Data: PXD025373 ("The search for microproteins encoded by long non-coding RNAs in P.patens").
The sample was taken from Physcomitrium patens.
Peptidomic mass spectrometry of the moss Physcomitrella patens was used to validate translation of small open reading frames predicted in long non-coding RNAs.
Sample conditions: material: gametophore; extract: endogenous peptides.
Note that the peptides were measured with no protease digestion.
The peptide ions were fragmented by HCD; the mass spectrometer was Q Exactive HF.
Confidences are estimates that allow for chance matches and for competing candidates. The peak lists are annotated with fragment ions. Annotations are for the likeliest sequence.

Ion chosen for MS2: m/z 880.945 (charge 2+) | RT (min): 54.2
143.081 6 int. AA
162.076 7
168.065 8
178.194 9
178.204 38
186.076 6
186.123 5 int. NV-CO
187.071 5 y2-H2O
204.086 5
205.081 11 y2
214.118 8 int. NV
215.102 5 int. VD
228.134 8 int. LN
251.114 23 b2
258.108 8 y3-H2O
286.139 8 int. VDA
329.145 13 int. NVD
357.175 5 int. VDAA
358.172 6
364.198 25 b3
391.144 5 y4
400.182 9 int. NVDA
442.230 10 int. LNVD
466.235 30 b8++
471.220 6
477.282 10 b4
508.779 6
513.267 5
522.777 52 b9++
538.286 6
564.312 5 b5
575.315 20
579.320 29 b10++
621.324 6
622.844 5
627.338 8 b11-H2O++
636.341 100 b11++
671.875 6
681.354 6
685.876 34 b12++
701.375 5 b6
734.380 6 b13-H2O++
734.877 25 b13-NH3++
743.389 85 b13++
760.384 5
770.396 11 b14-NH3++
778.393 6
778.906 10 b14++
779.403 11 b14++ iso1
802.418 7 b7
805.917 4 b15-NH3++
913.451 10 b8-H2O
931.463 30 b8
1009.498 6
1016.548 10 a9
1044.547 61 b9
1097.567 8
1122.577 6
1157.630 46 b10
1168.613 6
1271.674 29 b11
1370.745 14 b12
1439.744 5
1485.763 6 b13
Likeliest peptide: [Acetyl]-AHIISHTEILNVDAAD - very high
Modifications: acetylation on the N-terminus
Elemental formula: C76H121N21O27
Bond coverage: 13 of 15
Protein match: Bet v I/Major latex protein domain-containing protein (LOC112284867, A0A7I4E8Q7)
Location: 2-17
Neutral mass: 1759.875 Da
Order taken from the database: A1-H2, A15-D16